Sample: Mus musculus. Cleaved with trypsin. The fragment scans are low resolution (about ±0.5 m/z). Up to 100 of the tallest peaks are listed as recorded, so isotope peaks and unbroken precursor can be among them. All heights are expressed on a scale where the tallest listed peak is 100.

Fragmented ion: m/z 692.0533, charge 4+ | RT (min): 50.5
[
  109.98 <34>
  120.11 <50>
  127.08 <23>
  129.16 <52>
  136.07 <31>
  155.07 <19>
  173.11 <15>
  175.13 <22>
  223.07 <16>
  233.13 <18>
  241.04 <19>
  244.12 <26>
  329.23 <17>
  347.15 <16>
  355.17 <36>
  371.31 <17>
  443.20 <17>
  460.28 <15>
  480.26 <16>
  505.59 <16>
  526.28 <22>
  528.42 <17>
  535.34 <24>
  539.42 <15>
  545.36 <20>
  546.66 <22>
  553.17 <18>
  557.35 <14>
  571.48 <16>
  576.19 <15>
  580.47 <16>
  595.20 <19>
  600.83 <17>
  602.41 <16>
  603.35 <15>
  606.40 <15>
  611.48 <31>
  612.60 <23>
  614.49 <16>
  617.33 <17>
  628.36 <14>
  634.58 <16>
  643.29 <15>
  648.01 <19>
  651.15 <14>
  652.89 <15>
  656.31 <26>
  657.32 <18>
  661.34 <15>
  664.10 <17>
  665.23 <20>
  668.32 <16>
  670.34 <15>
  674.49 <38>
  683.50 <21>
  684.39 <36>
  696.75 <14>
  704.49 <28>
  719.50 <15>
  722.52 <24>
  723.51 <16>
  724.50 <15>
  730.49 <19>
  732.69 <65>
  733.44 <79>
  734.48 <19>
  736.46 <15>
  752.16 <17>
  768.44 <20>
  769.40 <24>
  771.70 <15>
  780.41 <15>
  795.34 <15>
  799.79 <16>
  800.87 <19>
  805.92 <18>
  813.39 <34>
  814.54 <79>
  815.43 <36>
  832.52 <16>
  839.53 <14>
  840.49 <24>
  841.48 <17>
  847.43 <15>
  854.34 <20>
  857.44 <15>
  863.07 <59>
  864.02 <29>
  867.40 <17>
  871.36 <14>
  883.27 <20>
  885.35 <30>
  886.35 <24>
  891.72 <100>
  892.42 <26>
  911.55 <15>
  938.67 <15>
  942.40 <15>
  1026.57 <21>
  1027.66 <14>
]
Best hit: HTC[+57.0215]EQGDGVGPYGWEFHDGRTFGR
Probability: 99%
Monoisotopic mass: 2764.1837 Da | Precursor error: +0.1 ppm | Organism: Mus musculus | Measured neutral mass: 2764.184 Da | Residues the ladder does not order: H1-Q5, G6-G8, G13-W14, E15-R20, T21-G23
Peak assignments: [(891.72, "y15^2"), (814.54, "y13^2"), (732.69, "y12^2"), (863.07, "y14^2"), (120.11, "F immonium"), (109.98, "H immonium"), (611.48, "y10^2"), (136.07, "Y immonium"), (885.35, "b8"), (656.31, "b5"), (175.13, "y1"), (443.20, "b8^2"), (480.26, "y4")]